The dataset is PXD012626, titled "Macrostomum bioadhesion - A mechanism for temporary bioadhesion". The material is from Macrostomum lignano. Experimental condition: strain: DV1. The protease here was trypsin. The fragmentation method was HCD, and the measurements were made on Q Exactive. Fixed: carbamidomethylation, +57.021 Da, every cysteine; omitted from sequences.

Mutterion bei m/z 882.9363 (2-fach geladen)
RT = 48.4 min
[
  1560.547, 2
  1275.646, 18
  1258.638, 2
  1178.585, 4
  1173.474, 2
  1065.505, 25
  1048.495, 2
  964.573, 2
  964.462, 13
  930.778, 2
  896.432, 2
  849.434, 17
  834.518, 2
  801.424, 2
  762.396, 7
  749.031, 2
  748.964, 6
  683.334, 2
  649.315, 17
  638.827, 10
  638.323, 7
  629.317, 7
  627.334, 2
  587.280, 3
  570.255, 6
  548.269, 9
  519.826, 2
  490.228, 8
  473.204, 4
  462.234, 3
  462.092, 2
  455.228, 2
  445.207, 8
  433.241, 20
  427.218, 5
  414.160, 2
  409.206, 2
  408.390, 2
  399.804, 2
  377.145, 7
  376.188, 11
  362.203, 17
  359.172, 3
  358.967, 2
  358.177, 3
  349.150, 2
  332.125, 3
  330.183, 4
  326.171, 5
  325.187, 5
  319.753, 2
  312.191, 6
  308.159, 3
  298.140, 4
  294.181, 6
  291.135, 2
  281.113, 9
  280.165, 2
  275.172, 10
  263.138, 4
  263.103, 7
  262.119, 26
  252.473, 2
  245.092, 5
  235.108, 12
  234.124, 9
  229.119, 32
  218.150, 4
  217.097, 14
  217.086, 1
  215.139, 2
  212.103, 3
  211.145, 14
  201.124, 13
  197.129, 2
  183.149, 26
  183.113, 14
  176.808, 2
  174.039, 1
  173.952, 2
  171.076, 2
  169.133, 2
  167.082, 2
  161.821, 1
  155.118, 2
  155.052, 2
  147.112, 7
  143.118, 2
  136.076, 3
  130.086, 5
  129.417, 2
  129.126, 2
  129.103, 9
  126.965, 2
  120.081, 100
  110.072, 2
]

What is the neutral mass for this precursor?
Neutral mass = 2 × (m/z − 1.00728) = 1763.858 Da.

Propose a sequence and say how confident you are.
LDFNPLTDSLTDASGAK
How sure: 99%

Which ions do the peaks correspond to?
120.081 = F immonium, 229.119 = b2, 262.119 = internal FN, 183.149 = internal PL-CO, 1065.505 = y11, 433.241 = y5, 1275.646 = y13, 849.434 = y9, 649.315 = y7, 362.203 = y4, 211.145 = internal PL, 964.462 = y10, 201.124 = a2, 235.108 = internal DF-CO, 376.188 = b3, 638.827 = y13++ isotope, 275.172 = y3, 129.103 = y1-H2O, 548.269 = y6, 234.124 = internal FN-CO, 490.228 = b4, 263.103 = internal DF, 377.145 = internal DFN, 147.112 = y1, 629.317 = y13-H2O++, 638.323 = y13++, 762.396 = y8, 570.255 = b5-NH3, 294.181 = internal PLT-H2O, 312.191 = internal PLT, 427.218 = internal PLTD, 130.086 = y1-NH3, 325.187 = internal NPL, 473.204 = b4-NH3, 1178.585 = y12, 218.150 = y2, 212.103 = internal NP, 358.177 = b3-H2O, 587.280 = b5, 359.172 = internal FNP, 462.234 = a4, 197.129 = internal LT-H2O, 215.139 = internal LT, 627.334 = internal PLTDSL, 801.424 = b7, 1048.495 = y11-NH3, 683.334 = b6-NH3

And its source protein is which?
Aconitate hydratase, mitochondrial (A0A1I8GD75), residues 523 to 539 (shared; other genes: 3).

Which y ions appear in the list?
y1, y2, y3, y4, y5, y6, y7, y8, y9, y10, y11, y12 and y13.

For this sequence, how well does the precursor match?
Theoretical m/z = 882.9362, thus error = +0.2 ppm.